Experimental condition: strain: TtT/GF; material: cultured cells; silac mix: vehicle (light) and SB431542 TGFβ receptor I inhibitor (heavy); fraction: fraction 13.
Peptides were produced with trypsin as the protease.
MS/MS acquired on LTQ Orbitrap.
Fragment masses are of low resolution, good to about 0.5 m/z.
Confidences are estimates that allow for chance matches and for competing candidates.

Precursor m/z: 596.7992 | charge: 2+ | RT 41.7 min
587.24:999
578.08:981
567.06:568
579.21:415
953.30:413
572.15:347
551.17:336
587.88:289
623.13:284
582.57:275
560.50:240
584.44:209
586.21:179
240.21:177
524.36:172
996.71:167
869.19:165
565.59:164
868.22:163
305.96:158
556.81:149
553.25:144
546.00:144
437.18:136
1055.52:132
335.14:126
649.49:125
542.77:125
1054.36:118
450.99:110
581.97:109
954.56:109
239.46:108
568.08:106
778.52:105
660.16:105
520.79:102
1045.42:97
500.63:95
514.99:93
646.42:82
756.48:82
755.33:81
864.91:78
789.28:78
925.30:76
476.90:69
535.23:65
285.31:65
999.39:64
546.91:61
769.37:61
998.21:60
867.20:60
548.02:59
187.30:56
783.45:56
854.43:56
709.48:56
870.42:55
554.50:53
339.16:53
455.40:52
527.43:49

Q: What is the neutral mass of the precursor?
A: (m/z − 1.00728) × 2 = 1191.584 Da.

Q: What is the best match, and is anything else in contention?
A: HGELWC(cam)AVSK(+6)
How sure: 99%

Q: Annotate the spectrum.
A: 240.21 (y2+), 339.16 (y3+), 756.48 (y6+), 869.19 (y7+), 1055.52 (y9+), 437.18 (b4+), 623.13 (b5+), 783.45 (b6+), 854.43 (b7+), 953.30 (b8+), 520.79 (b9++), 553.25 (y5-NH3+), 305.96 (b3-H2O+), 925.30 (a8+), 587.88 (precursor-H2O++)

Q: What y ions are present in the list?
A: y2, y3, y6, y7 and y9.